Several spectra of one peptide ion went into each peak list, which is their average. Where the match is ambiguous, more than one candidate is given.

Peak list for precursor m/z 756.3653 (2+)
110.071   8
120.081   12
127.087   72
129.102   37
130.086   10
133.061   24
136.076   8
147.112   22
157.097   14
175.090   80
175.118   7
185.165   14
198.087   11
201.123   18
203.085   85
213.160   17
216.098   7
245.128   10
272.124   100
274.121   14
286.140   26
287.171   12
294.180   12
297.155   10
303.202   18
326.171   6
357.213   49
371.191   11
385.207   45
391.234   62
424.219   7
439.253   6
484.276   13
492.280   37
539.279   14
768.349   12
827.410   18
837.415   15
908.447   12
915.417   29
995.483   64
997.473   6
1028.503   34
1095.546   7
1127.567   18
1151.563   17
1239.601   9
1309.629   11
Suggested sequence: AMASGVSAC(+58.01)LATPFK - very high, 99%
Calculated mass: 1510.7160 Da
Explained intensity: 45%
Protein's organism: Escherichia coli
Order not shown by the fragments: A1-M2, G5-V6, C9-A11
Fragment matches: 147.112 y1+, 294.180 y2+, 391.234 y3+, 492.280 y4+, 837.415 y7+, 908.447 y8+, 995.483 y9+, 1151.563 y11+, 203.085 b2+, 274.121 b3+, 129.102 y1-H2O+, 130.086 y1-NH3+, 175.090 a2+, 157.097 internal-GV, 198.087 internal-ASG-H2O, 216.098 internal-ASG, 245.128 internal-PF, 120.081 F immonium

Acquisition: Species sampled: Escherichia coli. Fragmentation mode: HCD.